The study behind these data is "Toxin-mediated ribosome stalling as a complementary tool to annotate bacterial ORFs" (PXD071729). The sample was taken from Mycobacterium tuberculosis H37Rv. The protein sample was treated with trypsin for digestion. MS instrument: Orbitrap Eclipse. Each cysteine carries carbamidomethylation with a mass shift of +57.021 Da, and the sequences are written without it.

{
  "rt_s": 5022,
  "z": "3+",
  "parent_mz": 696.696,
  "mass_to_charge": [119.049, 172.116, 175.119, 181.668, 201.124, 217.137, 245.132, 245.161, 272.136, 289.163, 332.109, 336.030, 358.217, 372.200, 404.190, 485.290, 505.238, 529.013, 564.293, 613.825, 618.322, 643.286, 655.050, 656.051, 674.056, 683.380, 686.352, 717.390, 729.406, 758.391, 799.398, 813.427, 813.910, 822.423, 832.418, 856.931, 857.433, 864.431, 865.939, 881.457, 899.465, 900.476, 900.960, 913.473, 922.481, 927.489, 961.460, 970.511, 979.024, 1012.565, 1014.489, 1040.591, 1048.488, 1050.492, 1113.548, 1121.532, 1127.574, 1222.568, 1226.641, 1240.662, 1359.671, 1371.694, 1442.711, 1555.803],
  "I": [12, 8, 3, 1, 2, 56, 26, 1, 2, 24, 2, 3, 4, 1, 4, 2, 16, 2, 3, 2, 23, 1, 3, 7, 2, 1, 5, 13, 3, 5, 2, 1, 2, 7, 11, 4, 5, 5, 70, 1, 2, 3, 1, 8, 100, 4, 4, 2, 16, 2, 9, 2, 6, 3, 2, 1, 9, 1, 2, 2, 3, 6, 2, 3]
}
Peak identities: 175.119 y1 +R, 289.163 y2 +N, 404.190 y3 +D, 505.238 y4 +T, 618.322 y5 +L, 717.390 y6 +V, 832.418 y7 +D, 961.460 y8 +E, 1048.488 y9 +S, 1359.671 y12 +PTL, 758.391 y13²⁺ +R, 822.423 y14²⁺ +Q, 865.939 y15²⁺ +S, 922.481 y16²⁺ +I, 979.024 y17²⁺ +L, 245.132 b2 +ML, 358.217 b3 +I, 729.406 b6 +SQR, 1040.591 b9 +PTL, 1371.694 b12 +SED, 686.352 b12²⁺, 272.136 y2-NH3, 813.910 y14-NH3²⁺, 856.931 y15-H2O²⁺, 857.433 y15-NH3²⁺, 913.473 y16-H2O²⁺, 970.511 y17-NH3²⁺, 217.137 a2, 201.124 int(IS), 332.109 int(SED), 372.200 int(SQR)
Ranking:
1. MLISQRPTLSEDVLTDNR: secure
Matched intensity: 81% | Backbone bonds with an ion: 15 of 17 | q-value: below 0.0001 | Source protein: DNA-directed RNA polymerase subunit alpha (rpoA, P9WGZ1) | Residues: 1-18